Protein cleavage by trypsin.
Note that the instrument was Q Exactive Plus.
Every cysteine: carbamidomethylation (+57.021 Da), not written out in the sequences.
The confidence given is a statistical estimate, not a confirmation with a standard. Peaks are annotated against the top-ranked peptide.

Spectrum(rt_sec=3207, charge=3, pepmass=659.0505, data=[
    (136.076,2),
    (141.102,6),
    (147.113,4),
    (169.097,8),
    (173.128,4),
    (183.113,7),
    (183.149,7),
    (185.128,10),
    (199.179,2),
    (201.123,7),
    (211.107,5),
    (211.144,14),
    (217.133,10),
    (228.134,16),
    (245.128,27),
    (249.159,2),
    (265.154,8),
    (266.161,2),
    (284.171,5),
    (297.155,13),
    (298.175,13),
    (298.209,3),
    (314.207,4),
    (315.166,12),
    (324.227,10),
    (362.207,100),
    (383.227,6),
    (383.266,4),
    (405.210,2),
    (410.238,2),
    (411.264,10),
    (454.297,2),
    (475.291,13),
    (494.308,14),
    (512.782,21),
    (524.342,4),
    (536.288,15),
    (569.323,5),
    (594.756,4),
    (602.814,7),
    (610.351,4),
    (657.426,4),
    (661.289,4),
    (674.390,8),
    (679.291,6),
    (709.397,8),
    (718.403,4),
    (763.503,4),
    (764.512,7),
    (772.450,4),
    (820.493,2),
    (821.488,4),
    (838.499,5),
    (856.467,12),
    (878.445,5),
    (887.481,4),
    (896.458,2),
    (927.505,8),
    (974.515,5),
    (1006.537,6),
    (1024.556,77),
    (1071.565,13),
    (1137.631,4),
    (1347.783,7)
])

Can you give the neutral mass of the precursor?
Computed: 1974.130 Da. Method: (m/z − 1.00728) × 3.

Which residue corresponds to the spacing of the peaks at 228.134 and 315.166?
Gap: 87.032 | Match: serine (S) | Residue mass: 87.032

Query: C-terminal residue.
Lysine, written K.

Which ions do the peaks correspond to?
147.113 -> y1; 211.107 -> b2-NH3; 228.134 -> b2; 266.161 -> y2-H2O; 284.171 -> y2; 297.155 -> b3-H2O; 298.175 -> internal LSP; 314.207 -> internal SLL; 315.166 -> b3; 324.227 -> internal PLL; 410.238 -> b4-H2O; 494.308 -> y4; 512.782 -> y9²⁺; 569.323 -> y10²⁺; 610.351 -> b6-H2O; 674.390 -> y12²⁺; 709.397 -> y6; 820.493 -> b8-H2O; 838.499 -> b8; 856.467 -> y7; 927.505 -> y8; 1006.537 -> y9-H2O; 1024.556 -> y9; 1137.631 -> y10; 1347.783 -> y12

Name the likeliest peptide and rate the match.
LNSLLSPLLPAFSQPIHK (very high)

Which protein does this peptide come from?
Uncharacterized protein (NEZAVI_LOCUS5859, A0A9P0H558), residues 299 to 316.

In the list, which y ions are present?
y1, y2, y4, y6, y7, y8, y9, y10 and y12.

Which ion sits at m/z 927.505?
The ion y8 accounts for m/z 927.505: the last 8 residues (AFSQPIHK), charge 1+.